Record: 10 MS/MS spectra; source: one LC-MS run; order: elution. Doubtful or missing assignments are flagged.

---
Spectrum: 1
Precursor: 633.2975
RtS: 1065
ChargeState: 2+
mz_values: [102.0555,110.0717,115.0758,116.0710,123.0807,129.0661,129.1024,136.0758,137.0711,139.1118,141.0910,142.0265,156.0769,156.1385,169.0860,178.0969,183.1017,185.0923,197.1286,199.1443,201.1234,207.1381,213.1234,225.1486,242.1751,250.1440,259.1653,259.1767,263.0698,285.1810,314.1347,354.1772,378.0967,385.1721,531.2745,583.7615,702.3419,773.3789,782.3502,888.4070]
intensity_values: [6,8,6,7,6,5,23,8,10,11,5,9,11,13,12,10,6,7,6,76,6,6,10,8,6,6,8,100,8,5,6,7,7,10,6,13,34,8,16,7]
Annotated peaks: 156.0769 y1 +H | 354.1772 y3 +PT | 782.3502 y7 | 583.7615 y11++ | 197.1286 b2 +VP | 102.0555 Imm-E | 110.0717 Imm-H
Hits:
1. VPSEAPSPM(+15.99)PTH 0.90
Modified residues: oxidation on M9
Calculated monoisotopic mass: 1264.5758 Da
Share of listed intensity explained: 13%
Bonds covered: 5 of 11

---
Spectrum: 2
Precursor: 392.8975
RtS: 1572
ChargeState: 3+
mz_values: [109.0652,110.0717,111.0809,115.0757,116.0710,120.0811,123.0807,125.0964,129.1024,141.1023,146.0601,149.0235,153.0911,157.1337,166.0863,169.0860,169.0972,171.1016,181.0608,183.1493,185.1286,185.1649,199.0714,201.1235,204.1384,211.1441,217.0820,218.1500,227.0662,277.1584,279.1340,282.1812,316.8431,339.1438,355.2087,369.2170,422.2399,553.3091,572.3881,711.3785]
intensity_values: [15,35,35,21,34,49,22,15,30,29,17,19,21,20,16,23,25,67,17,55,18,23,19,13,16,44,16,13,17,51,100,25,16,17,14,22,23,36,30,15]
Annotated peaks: 218.1500 y2 +KA | 355.2087 y3 +H | 553.3091 y5 +PT | 277.1584 y5++ | 711.3785 y7 +SA | 369.2170 y11+++ | 169.0972 b2 +AP | 282.1812 b3 +I | 201.1235 y2-NH3 | 141.1023 a2 | 110.0717 Imm-H
Hits:
1. APIALSAPTHKA 0.99
Modified residues: none
Calculated monoisotopic mass: 1175.6663 Da
Share of listed intensity explained: 26%
Bonds covered: 7 of 11

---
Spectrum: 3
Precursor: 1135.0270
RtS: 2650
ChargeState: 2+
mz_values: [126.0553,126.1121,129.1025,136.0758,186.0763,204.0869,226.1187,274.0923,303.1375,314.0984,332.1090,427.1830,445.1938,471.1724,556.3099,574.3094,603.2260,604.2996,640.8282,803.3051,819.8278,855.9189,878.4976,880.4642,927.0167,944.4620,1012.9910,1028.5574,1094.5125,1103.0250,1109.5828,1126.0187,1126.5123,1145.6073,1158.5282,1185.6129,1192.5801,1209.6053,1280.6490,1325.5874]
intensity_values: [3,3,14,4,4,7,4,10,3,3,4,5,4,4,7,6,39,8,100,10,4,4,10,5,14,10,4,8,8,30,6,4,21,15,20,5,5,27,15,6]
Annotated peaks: 944.4620 y8 | 1209.6053 y11 +PPA | 1012.9910 y18++ | 332.1090 b3 +(+42.01)-SDS | 445.1938 b4 +L | 803.3051 b7 +DNE | 1325.5874 b12 | 880.4642 y8-CH4SO | 1145.6073 y11-CH4SO | 1192.5801 y11-NH3 | 314.0984 b3-H2O | 427.1830 b4-H2O | 1103.0250 prec-CH4SO++ | 1126.0187 prec-H2O++ | 1126.5123 prec-NH3++
Hits:
1. (+42.01)-SDSLDNEEKPPAPPLRM(+15.99)NSN 0.90
Modified residues: acetylation on the N-terminus and oxidation on M17
Calculated monoisotopic mass: 2268.0328 Da
Share of listed intensity explained: 33%
Bonds covered: 6 of 19

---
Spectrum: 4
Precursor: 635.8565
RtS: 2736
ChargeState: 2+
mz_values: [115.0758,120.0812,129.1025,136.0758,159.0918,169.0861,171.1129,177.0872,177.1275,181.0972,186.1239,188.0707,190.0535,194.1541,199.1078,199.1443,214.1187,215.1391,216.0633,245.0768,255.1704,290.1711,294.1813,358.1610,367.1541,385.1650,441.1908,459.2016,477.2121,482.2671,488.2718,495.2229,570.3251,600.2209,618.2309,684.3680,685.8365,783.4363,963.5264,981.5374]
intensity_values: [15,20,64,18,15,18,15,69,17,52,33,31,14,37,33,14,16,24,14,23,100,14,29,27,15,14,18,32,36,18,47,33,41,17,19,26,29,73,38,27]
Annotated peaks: 177.0872 y2 +TG | 290.1711 y3 +L | 488.2718 y5 +PT | 214.1187 b2 +NV | 684.3680 b6 | 783.4363 b7 +V | 981.5374 b9 +PT | 570.3251 y11-NH3++ | 963.5264 b9-H2O | 482.2671 b9-H2O++ | 186.1239 a2
Hits:
1. NVKQVDVPTLTG 0.90
Modified residues: none
Calculated monoisotopic mass: 1269.6929 Da
Share of listed intensity explained: 34%
Bonds covered: 5 of 11

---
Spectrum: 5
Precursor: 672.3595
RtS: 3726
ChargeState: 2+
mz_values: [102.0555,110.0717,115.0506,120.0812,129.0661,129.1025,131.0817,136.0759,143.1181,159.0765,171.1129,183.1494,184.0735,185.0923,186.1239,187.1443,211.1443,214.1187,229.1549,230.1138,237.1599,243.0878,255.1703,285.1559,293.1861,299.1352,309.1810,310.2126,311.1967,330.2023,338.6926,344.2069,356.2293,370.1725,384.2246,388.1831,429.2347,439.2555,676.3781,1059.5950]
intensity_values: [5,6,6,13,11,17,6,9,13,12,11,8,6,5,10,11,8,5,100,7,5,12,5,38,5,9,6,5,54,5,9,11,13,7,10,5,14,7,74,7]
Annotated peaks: 229.1549 y2 +PL | 330.2023 y3 +T | 159.0765 b2 +SA | 230.1138 b3 +A | 388.1831 b5 +SA | 211.1443 y2-H2O | 299.1352 b4-H2O | 370.1725 b5-H2O | 131.0817 a2 | 310.2126 int PLV | 439.2555 int PLVE | 102.0555 Imm-E
Hits:
1. SAASAPLVETSTPL 0.90
Modified residues: none
Calculated monoisotopic mass: 1342.6980 Da
Share of listed intensity explained: 31%
Bonds covered: 5 of 13

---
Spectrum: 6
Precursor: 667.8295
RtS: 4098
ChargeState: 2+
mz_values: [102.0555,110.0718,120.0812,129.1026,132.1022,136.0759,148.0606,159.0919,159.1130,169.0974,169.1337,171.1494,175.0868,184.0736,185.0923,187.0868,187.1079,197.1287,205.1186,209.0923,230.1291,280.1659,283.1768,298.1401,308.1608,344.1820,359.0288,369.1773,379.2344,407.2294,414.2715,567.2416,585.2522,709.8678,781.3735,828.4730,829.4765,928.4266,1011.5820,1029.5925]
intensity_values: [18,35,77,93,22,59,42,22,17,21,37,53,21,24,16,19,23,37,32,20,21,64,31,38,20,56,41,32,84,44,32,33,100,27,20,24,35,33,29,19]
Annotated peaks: 148.0606 y1 +E | 344.1820 y3 +PV | 928.4266 y9 | 209.0923 b2 +(-17.03)-QP | 308.1608 b3 +V | 407.2294 b4 +V | 280.1659 a3 | 379.2344 a4 | 102.0555 Imm-E
Hits:
1. (-17.03)-QPVVPAEATDPVE 0.90
Modified residues: cyclisation to pyroglutamate on the N-terminus
Calculated monoisotopic mass: 1333.6402 Da
Share of listed intensity explained: 26%
Bonds covered: 5 of 12

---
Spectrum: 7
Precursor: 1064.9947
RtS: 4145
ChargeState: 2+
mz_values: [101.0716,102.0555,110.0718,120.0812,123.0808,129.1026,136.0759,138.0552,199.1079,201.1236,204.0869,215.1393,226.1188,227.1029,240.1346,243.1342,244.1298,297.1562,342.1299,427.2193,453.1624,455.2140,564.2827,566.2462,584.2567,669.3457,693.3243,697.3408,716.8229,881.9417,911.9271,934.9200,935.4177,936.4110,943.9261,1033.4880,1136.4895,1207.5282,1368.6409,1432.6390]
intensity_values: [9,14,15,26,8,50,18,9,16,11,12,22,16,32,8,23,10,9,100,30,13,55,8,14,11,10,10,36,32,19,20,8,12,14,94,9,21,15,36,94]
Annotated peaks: 564.2827 y4 | 693.3243 y5 +E | 936.4110 y7 +QD | 1136.4895 y9 +AE | 1207.5282 y10 +A | 1432.6390 y12 +PQ | 716.8229 y12++ | 943.9261 y16++ | 243.1342 b2 +LE | 584.2567 b5 +PED | 697.3408 b6 +L | 934.9200 b16++ | 1368.6409 y12-CH4SO | 911.9271 y16-CH4SO++ | 935.4177 y16-NH3++ | 566.2462 b5-H2O | 215.1393 a2 | 669.3457 a6 | 199.1079 int EP-CO | 226.1188 int PQ | 227.1029 int EP | 297.1562 int PQA | 342.1299 int PED | 455.2140 int PEDL | 101.0716 Imm-Q | 102.0555 Imm-E
Hits:
1. LEPEDLPQAAEQDEM(+15.99)RLE 0.99
Modified residues: oxidation on M15
Calculated monoisotopic mass: 2127.9630 Da
Share of listed intensity explained: 75%
Bonds covered: 9 of 17

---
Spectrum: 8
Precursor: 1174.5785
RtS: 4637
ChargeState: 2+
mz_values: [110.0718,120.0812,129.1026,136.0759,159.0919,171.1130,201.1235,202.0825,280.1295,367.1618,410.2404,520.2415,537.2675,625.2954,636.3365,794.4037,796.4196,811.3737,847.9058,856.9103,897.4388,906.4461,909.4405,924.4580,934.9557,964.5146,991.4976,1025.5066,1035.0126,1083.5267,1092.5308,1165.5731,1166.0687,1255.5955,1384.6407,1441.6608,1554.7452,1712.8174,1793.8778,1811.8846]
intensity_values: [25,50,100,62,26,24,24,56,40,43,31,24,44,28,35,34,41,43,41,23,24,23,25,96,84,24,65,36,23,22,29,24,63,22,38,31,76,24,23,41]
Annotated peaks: 280.1295 y2 +NF | 367.1618 y3 +S | 537.2675 y5 +GI | 636.3365 y6 +V | 794.4037 y8 +GT | 964.5146 y10 +GI | 625.2954 b5 | 811.3737 b6 +W | 924.4580 b7 +I | 1025.5066 b8 +T | 1255.5955 b10 +TE | 1384.6407 b11 +E | 1441.6608 b12 +G | 1554.7452 b13 +I | 1712.8174 b15 +GT | 856.9103 b15++ | 1811.8846 b16 +V | 906.4461 b16++ | 934.9557 b17++ +G | 991.4976 b18++ +I | 1035.0126 b19++ +S | 520.2415 y5-NH3 | 847.9058 b15-H2O++ | 1793.8778 b16-H2O | 897.4388 b16-H2O++ | 1083.5267 b20-NH3++ | 1165.5731 prec-H2O++ | 1166.0687 prec-NH3++ | 171.1130 int GI | 201.1235 int TV | 202.0825 int SN | 110.0718 Imm-H | 120.0812 Imm-F | 159.0919 Imm-W
Hits:
1. TEKHEWITTEEGIGTVGISNF 0.99
Modified residues: none
Calculated monoisotopic mass: 2347.1332 Da
Share of listed intensity explained: 82%
Bonds covered: 13 of 20

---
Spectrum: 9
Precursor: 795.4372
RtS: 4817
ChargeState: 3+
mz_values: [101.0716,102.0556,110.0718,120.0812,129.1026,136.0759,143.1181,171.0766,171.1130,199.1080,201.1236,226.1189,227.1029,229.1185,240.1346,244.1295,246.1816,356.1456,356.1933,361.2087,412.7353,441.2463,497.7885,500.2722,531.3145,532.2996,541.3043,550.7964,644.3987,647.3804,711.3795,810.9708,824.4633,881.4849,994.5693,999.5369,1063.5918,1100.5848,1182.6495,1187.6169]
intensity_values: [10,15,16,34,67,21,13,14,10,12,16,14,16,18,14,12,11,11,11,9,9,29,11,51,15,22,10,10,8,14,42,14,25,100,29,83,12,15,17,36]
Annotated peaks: 1063.5918 y9 | 532.2996 y9++ | 244.1295 b3 +TAA | 881.4849 b8 | 994.5693 b9 +I | 229.1185 y2-NH3 | 226.1189 b3-H2O | 102.0556 Imm-E | 120.0812 Imm-F | 136.0759 Imm-Y
Hits:
1. TAAYIYVVIPETKGRTFVEIN 0.60
2. another sequence or form 0.40

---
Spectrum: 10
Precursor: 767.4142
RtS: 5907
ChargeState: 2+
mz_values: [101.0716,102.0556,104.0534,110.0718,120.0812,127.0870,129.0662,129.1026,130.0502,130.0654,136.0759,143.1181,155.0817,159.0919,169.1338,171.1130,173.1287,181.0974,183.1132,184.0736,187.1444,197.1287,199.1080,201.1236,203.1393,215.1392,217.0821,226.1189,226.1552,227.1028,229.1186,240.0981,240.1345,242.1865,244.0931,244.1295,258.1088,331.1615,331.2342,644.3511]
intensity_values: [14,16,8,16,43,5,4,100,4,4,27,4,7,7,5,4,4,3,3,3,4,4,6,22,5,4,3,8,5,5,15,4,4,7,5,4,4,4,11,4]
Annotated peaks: 203.1393 y2 +LA | 331.2342 y3 +K | 229.1186 b2 +VE | 644.3511 y11-H2O++ | 201.1236 a2 | 101.0716 Imm-Q | 102.0556 Imm-E | 120.0812 Imm-F
Hits:
1. VEQDTLQEFLKLA 0.90
Modified residues: none
Calculated monoisotopic mass: 1532.8086 Da
Share of listed intensity explained: 32%
Bonds covered: 3 of 12

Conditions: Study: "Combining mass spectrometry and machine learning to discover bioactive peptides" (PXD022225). Organism: Mus musculus. The sample: material: brain; strain: C57BL/KS; genotype: Lepr db/+; health: lean control; time: age 15 weeks. The spectra come from peptides that were not subjected to protease digestion. The fragmentation method was HCD.